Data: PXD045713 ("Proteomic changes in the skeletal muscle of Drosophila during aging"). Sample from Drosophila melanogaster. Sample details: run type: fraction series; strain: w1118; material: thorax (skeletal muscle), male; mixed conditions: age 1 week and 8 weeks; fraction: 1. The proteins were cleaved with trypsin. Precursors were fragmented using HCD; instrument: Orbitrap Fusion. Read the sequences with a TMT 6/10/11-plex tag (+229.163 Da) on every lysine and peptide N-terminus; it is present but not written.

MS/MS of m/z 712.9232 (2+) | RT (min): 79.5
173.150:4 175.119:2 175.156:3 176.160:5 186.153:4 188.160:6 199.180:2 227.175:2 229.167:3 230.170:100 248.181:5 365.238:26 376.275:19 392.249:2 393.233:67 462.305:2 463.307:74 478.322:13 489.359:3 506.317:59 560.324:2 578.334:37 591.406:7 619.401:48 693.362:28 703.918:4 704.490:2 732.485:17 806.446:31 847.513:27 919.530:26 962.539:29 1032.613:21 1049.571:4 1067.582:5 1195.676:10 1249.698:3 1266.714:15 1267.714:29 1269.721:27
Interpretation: YLLLDDSK
Estimated probability: 99%
Not ruled out: none
Chemical formula: C60[13C]8H111N11[15N]2O19 | Precursor mass error: -0.7 ppm | Intensity explained: 83% | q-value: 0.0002 | Organism: Drosophila melanogaster
Fragment assignments:
LL-CO internal: 199.180
LL internal: 227.175
intact tag: 230.170
a1: 365.238
y1: 376.275
b1: 393.233
y2: 463.307
a2: 478.322
b2: 506.317
y3-H2O: 560.324
y3: 578.334
a3: 591.406
b3: 619.401
y4: 693.362
p-H2O++: 703.918
a4: 704.490
b4: 732.485
y5: 806.446
b5: 847.513
y6: 919.530
b6: 962.539
y7: 1032.613
b7: 1049.571